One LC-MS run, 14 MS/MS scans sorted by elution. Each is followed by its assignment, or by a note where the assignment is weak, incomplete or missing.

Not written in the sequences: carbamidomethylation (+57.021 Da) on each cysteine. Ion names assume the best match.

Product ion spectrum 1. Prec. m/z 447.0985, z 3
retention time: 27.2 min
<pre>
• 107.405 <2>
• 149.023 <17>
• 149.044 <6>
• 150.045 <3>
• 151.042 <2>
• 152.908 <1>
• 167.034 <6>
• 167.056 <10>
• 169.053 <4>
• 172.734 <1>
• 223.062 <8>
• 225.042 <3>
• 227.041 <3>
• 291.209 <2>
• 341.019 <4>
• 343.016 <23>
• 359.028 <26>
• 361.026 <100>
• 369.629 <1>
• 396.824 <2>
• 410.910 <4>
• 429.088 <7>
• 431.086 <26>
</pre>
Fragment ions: -
Hits: no peptide assigned
Precursor neutral mass: 1338.274 Da

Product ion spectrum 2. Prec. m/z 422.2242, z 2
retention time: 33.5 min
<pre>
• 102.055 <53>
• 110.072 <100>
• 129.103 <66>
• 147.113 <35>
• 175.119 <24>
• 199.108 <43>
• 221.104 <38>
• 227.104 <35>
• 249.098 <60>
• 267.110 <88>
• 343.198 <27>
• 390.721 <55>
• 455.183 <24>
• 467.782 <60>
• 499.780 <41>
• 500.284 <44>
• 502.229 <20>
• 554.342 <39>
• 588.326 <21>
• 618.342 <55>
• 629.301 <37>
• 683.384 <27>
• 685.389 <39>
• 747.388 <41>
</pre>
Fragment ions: -
Hits: unknown
Precursor neutral mass: 842.434 Da

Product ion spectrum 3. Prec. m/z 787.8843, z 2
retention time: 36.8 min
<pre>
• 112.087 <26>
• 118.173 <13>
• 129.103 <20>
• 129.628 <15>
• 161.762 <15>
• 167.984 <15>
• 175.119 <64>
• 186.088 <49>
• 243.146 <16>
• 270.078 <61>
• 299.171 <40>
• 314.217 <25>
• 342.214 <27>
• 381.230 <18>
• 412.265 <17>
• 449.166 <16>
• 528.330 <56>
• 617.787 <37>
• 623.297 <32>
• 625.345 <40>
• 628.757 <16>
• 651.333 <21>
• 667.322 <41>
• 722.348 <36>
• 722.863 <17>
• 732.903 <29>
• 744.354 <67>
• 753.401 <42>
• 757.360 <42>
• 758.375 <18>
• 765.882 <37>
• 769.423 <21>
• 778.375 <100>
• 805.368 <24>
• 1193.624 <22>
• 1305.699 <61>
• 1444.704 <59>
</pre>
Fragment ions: -
Hits: no reliable match
Precursor neutral mass: 1573.754 Da

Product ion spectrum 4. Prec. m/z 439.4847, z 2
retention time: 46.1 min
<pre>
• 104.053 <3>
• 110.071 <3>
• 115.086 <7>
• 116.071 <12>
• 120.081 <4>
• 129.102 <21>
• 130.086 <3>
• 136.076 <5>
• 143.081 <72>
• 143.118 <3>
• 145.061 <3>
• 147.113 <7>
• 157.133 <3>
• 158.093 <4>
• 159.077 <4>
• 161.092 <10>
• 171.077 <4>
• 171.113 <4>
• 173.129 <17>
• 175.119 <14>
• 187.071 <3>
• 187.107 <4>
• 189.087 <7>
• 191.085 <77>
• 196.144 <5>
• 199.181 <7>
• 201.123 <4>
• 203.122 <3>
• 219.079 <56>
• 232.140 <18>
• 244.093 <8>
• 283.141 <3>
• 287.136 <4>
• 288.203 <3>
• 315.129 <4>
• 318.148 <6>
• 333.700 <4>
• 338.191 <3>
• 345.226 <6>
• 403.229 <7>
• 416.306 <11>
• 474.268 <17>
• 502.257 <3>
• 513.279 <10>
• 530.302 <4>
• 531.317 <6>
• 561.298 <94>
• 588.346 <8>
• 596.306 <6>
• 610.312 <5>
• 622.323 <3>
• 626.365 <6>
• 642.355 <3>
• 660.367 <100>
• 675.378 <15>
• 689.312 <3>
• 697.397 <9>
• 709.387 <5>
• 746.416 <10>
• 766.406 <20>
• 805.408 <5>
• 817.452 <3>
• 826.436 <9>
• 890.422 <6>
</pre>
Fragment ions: -
Hits: unknown
Precursor neutral mass: 876.955 Da
Part of the spectrum fits: SMVSAVER (2+), giving 175.119 y1, 219.079 b2, 318.148 b3, 403.229 y3, 474.268 y4, 561.298 y5, 660.367 y6

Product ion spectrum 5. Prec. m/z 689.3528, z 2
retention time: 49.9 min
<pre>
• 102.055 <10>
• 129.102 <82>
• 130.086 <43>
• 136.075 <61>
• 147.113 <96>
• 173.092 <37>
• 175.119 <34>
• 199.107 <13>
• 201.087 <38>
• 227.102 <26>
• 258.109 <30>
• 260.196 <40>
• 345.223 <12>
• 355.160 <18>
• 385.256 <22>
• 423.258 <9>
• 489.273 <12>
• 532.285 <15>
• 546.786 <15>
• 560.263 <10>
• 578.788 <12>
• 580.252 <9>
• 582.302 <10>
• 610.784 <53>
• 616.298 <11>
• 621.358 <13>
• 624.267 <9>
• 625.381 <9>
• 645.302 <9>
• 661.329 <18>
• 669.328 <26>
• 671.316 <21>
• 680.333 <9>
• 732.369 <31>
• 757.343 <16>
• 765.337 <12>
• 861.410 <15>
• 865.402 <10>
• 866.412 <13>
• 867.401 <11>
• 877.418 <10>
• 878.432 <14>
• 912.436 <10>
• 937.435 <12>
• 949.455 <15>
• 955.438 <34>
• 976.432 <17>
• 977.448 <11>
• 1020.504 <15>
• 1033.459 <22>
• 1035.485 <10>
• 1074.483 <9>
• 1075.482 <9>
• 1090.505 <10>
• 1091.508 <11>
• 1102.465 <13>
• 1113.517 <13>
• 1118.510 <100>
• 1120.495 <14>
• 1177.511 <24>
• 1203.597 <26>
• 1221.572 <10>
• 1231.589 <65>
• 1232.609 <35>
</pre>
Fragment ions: 147.113 y1, 260.196 y2, 423.258 y3, 621.358 y5, 489.273 y8^2, 546.786 y9^2, 757.343 b7, 955.438 b9, 1118.510 b10, 1231.589 b11, 616.298 b11^2, 129.102 y1-18, 130.086 y1-17, 937.435 b9-18, 1090.505 a10, 1203.597 a11, 102.055 imm. E, 136.075 imm. Y, 1091.508 a10 13C
Hits:
1. LGDDAREPTYIK, 90%
PTMs: none
Calculated mass: 1376.6936 Da
Precursor error: -1.8 ppm
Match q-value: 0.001
Precursor neutral mass: 1376.691 Da

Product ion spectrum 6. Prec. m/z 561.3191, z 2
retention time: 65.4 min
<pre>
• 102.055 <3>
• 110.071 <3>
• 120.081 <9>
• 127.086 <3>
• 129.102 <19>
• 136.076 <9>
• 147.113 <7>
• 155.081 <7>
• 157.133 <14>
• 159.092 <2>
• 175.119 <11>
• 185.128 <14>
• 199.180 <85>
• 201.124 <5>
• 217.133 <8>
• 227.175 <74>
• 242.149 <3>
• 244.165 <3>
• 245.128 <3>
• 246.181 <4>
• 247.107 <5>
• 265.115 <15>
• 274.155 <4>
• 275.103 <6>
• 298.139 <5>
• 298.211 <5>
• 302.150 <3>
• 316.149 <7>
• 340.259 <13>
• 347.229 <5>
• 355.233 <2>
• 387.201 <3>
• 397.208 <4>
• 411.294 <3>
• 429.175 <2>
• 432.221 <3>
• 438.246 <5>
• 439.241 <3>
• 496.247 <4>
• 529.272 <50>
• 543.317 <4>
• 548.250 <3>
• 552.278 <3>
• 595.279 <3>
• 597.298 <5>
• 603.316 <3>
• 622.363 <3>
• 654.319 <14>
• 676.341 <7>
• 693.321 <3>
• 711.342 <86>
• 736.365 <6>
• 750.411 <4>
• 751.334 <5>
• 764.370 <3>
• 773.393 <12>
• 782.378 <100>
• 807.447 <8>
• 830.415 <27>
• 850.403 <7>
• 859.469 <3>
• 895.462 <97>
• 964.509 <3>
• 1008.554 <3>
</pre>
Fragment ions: 175.119 y1, 496.247 y4, 597.298 y5, 654.319 y6, 711.342 y7, 782.378 y8, 895.462 y9, 1008.554 y10, 227.175 b2, 340.259 b3, 411.294 b4, 764.370 y8-18, 199.180 a2, 157.133 internal IA-28, 185.128 internal IA, 242.149 internal IAG, 298.211 internal IIA, 355.233 internal IIAG, 136.076 imm. Y
Hits:
1. LIIAGGTAYSR, 99%
PTMs: none
Calculated mass: 1120.6241 Da
Precursor error: -0.4 ppm
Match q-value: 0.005
Precursor neutral mass: 1120.624 Da
Another precursor seems to contribute: EYGPFPGAER (2+), giving 432.221 y4, 529.272 y5, 676.341 y6, 773.393 y7, 830.415 y8

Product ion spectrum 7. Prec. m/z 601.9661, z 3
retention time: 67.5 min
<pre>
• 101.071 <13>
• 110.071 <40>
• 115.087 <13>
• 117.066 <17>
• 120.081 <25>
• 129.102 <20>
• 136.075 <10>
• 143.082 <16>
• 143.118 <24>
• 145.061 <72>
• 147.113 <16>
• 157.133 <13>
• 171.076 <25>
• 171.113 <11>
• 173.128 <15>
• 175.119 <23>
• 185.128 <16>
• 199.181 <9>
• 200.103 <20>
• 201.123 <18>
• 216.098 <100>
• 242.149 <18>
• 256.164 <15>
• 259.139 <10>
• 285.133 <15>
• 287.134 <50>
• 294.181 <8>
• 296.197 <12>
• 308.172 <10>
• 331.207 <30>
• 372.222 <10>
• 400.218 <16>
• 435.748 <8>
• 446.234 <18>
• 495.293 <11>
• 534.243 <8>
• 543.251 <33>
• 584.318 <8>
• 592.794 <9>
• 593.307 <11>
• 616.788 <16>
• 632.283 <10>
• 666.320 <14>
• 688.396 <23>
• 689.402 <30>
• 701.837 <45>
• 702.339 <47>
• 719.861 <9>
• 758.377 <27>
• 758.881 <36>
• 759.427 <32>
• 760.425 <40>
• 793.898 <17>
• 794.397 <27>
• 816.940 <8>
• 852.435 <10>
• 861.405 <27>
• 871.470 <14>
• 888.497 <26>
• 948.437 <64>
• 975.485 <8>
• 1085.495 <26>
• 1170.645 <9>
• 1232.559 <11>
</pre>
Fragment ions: -
Hits: not identified
Precursor neutral mass: 1802.876 Da
Part of the spectrum fits: SGAALAVFHSTGAADDGVR (3+), giving 145.061 b2, 175.119 y1, 216.098 b3, 287.134 b4, 331.207 y3, 400.218 b5, 446.234 y4, 861.405 y9, 948.437 y10, 1085.495 y11, 1232.559 y12

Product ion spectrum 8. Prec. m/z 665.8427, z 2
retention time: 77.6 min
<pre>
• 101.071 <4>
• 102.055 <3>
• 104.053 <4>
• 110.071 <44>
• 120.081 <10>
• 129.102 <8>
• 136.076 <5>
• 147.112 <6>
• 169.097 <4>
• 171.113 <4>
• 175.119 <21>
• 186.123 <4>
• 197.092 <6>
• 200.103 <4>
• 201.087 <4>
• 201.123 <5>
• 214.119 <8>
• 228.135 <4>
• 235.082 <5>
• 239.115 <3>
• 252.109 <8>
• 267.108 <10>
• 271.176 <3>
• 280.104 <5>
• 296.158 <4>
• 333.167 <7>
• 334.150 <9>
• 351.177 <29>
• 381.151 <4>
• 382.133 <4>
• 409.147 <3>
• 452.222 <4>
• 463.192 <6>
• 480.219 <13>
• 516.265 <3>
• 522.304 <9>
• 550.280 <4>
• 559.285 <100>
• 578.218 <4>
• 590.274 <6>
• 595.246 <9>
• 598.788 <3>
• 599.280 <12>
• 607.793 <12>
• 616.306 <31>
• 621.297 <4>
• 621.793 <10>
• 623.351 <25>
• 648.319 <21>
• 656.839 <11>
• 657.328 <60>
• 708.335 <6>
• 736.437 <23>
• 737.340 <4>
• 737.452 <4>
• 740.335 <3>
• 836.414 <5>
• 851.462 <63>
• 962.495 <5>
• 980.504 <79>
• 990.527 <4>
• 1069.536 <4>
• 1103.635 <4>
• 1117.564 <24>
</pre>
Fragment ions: -
Hits: unidentified
Precursor neutral mass: 1329.671 Da

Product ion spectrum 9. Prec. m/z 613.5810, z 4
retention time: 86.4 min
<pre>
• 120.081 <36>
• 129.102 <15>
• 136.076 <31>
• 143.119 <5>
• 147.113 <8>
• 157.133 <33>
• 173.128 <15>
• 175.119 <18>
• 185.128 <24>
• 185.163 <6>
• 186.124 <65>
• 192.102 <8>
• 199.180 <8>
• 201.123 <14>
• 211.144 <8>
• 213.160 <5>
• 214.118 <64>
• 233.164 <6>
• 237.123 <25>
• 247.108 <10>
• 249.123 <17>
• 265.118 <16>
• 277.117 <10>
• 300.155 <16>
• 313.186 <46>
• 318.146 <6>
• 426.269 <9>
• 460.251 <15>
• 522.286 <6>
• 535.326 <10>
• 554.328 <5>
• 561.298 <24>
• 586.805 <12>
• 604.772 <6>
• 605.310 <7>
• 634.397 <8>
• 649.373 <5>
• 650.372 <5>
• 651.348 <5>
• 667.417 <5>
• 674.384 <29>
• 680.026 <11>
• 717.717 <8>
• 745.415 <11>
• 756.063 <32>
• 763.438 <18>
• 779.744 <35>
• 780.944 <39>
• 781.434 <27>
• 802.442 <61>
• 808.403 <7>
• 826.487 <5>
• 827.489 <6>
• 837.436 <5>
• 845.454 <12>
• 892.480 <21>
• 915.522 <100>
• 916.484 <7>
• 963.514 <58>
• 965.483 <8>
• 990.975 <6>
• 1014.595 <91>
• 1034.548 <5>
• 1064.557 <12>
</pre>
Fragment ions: -
Hits: not identified
Precursor neutral mass: 2450.295 Da
Part of the spectrum fits: NVVLQLTGVER (2+), giving 175.119 y1, 214.118 b2, 313.186 b3, 426.269 b4, 460.251 y4, 554.328 b5, 561.298 y5, 667.417 b6, 674.384 y6, 802.442 y7, 915.522 y8, 1014.595 y9

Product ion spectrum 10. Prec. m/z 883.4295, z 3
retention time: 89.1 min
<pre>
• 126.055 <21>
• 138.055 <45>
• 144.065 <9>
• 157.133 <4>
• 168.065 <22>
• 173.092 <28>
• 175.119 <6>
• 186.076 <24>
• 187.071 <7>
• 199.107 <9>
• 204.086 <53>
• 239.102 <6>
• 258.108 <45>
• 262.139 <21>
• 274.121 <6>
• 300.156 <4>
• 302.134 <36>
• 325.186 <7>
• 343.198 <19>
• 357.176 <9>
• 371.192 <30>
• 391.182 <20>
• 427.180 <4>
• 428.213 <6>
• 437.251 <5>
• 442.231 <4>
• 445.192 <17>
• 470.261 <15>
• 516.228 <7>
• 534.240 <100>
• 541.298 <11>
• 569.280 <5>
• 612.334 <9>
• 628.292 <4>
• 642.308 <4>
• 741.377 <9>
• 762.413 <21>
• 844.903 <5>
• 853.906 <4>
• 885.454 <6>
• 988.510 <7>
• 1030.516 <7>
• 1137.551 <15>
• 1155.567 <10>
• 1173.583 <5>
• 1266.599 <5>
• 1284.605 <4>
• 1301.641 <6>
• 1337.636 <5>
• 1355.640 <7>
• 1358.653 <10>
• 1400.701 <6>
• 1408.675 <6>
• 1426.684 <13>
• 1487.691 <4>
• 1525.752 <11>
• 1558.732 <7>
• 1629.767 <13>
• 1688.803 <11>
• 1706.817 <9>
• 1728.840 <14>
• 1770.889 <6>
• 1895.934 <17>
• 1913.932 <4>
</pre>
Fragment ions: -
Hits: unidentified
Precursor neutral mass: 2647.267 Da

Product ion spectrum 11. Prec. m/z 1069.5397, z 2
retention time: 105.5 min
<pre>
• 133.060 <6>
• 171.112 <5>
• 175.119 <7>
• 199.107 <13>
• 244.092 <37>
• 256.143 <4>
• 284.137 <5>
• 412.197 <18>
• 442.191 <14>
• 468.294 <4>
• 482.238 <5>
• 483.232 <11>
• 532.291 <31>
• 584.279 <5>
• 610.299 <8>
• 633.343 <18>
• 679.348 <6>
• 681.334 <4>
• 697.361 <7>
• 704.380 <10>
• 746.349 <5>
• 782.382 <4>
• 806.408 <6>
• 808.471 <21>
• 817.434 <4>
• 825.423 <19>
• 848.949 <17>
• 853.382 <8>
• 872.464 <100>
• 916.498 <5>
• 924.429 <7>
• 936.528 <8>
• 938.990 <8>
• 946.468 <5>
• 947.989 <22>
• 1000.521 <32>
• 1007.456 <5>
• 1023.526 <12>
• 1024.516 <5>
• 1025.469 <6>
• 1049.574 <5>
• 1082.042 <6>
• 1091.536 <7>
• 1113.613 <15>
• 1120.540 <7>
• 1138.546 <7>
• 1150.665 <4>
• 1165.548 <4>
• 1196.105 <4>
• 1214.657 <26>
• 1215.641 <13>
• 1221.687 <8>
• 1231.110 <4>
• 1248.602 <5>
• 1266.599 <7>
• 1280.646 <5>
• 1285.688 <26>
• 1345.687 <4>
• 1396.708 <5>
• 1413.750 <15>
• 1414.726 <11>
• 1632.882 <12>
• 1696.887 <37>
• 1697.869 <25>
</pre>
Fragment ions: -
Hits: no confident match
Precursor neutral mass: 2137.065 Da

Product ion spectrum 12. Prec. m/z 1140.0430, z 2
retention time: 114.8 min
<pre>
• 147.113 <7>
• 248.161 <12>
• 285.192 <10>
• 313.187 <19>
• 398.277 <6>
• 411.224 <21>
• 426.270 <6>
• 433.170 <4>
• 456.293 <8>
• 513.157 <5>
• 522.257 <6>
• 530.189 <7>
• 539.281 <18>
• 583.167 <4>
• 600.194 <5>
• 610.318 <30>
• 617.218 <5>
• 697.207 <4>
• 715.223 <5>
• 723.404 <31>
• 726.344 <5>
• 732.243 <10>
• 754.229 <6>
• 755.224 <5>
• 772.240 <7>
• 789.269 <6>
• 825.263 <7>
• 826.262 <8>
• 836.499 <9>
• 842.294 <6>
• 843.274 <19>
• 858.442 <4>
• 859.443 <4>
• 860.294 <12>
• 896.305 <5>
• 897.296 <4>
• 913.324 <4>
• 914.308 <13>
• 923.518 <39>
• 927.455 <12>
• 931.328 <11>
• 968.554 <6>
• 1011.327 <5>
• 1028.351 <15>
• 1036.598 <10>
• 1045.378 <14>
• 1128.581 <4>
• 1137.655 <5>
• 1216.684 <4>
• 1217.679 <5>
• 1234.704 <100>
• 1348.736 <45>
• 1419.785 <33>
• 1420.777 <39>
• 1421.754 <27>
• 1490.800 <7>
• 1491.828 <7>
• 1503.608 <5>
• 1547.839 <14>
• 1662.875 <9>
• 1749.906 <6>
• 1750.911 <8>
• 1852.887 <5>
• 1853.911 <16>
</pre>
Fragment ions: -
Hits: unidentified
Precursor neutral mass: 2278.071 Da

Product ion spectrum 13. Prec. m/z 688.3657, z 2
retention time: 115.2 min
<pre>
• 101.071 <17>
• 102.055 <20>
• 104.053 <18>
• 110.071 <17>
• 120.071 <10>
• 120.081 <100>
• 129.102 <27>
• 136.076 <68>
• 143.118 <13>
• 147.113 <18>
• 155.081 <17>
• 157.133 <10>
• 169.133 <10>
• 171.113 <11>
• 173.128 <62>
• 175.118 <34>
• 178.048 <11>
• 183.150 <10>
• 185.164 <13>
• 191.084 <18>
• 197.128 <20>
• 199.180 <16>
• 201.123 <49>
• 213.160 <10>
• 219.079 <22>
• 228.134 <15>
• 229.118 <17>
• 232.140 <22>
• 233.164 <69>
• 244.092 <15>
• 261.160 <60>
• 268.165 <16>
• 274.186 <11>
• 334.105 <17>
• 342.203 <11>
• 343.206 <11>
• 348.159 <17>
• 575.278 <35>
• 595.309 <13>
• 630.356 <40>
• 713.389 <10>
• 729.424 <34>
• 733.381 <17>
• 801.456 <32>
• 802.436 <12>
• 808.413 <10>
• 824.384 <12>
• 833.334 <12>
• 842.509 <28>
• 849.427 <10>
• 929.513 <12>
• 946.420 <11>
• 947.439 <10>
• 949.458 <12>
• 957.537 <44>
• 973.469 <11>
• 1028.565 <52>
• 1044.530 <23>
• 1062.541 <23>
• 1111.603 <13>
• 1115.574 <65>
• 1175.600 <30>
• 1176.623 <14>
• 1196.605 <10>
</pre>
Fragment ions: 175.118 y1, 274.186 y2, 630.356 y5, 729.424 y6, 842.509 y7, 957.537 y8, 1028.565 y9, 1175.600 y10, 201.123 b2, 348.159 b3, 1111.603 y10-64, 173.128 a2, 334.105 internal M[Oxidation]AD, 342.203 internal EIV, 102.055 imm. E, 104.053 imm. M
Hits:
1. SIM[Oxidation]ADLVNEIVR, 90%
PTMs: oxidation on M3
Calculated mass: 1374.7177 Da
Precursor error: -0.6 ppm
Precursor neutral mass: 1374.717 Da

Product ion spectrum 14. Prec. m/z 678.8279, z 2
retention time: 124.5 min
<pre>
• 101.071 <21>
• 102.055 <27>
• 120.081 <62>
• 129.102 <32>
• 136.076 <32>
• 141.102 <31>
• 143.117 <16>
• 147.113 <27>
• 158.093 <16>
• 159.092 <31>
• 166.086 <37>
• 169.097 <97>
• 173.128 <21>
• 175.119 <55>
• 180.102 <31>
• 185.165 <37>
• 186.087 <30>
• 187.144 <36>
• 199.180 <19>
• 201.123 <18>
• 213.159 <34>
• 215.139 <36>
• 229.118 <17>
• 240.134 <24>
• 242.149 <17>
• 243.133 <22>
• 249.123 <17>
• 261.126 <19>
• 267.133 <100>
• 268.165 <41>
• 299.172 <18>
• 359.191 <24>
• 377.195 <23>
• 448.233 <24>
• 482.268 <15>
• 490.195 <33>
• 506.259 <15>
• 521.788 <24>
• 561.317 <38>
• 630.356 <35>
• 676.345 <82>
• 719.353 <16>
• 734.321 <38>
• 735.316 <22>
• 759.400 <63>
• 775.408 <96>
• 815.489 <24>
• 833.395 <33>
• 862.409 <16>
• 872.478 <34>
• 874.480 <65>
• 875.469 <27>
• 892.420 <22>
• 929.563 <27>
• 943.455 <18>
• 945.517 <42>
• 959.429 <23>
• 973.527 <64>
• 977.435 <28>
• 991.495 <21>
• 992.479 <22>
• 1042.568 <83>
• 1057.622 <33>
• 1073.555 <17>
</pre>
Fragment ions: -
Hits: unknown
Precursor neutral mass: 1355.641 Da
Part of the spectrum fits: VLMQDFTGVPAVVDLAAMR (3+), giving 175.119 y1, 213.159 b2, 377.195 y3, 448.233 y4, 561.317 y5, 676.345 y6, 775.408 y7, 874.480 y8, 892.420 b8, 945.517 y9, 991.495 b9, 1042.568 y10

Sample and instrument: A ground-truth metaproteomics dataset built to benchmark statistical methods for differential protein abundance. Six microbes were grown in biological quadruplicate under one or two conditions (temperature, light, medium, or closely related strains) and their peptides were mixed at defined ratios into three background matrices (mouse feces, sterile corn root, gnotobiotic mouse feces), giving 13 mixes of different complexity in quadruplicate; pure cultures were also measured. FASP (pure cultures, matrix 1) or S-Trap (matrices 2, 3) lysis and tryptic digestion, C18 desalting; peptides mixed at defined ratios; 1 µg on 75 cm C18 nanoLC, 140 min gradient, Orbitrap Exploris 480 DDA top15. Digestion was done with trypsin. Acquired on Orbitrap Exploris 480 with HCD.